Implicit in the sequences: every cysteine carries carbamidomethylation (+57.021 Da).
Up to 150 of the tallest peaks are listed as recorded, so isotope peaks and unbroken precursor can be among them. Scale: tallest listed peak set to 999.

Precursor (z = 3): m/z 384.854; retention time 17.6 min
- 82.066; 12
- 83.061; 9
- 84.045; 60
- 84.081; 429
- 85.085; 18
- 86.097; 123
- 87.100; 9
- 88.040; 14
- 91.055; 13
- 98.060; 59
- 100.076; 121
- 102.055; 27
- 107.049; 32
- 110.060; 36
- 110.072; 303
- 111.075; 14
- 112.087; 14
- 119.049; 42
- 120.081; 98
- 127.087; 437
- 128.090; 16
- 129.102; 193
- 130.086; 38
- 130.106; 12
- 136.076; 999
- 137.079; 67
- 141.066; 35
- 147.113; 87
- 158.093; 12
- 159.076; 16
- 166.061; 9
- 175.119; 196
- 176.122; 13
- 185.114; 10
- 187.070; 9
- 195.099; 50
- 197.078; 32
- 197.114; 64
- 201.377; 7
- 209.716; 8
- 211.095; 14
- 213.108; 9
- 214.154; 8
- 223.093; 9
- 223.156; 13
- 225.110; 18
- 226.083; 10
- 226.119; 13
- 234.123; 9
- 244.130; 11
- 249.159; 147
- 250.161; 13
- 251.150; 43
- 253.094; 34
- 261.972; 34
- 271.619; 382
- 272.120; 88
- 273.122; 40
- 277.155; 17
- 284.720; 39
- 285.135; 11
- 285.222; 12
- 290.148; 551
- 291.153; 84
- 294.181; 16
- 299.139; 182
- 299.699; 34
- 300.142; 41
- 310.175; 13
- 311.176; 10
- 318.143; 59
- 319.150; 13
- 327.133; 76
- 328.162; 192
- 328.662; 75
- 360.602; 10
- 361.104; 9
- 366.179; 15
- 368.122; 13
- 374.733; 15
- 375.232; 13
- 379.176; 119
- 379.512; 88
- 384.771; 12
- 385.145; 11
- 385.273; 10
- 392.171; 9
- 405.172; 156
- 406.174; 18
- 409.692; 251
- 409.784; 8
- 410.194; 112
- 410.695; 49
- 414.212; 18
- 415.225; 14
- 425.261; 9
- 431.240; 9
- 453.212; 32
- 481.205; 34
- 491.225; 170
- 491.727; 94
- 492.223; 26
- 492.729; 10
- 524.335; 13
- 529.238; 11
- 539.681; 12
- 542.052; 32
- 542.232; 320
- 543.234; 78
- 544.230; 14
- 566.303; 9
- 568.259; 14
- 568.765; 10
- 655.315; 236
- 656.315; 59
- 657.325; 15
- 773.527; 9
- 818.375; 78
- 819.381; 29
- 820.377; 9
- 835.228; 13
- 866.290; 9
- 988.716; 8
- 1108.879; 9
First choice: [Carbamyl]-KYYLHDDR (99%)
Chemical formula: C51H73N15O16
Calculated monoisotopic mass: 1151.5360 Da
Matched intensity: 74%
Taxon: Homo sapiens
Order taken from the database: none
Assigned peaks:
175.119: y1
290.148: y2
405.172: y3
542.232: y4
271.619: y4^2
655.315: y5
328.162: y5^2
818.375: y6
409.692: y6^2
491.225: y7^2
158.093: y1-17
318.143: b2-17
481.205: b3-17
366.179: b5-17^2
379.176: parent-17^3
223.156: internal LH-28
249.159: internal YL-28
251.150: internal LH
253.094: internal HD
277.155: internal YL
299.139: internal YY-28
327.133: internal YY
368.122: internal HDD
414.212: internal YLH
529.238: internal YLHD
84.081: K-17 immonium
86.097: L/I immonium
88.040: D immonium
110.072: H immonium
112.087: R-17 immonium
136.076: Y immonium
85.085: K-17 immonium M+1
87.100: L/I immonium M+1
111.075: H immonium M+1
137.079: Y immonium M+1
176.122: y1 M+1
250.161: internal YL-28 M+1
272.120: y4^2 M+1
291.153: y2 M+1
300.142: internal YY-28 M+1
319.150: b2-17 M+1
328.662: y5^2 M+1
379.512: parent-17^3 M+1
406.174: y3 M+1
410.194: y6^2 M+1
410.695: y6^2 M+2
491.727: y7^2 M+1
543.234: y4 M+1
656.315: y5 M+1
819.381: y6 M+1
820.377: y6 M+2

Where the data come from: This one is from Homo sapiens. Experimental condition: strain: LoVo. Digested with trypsin. MS2 fragmentation method: HCD.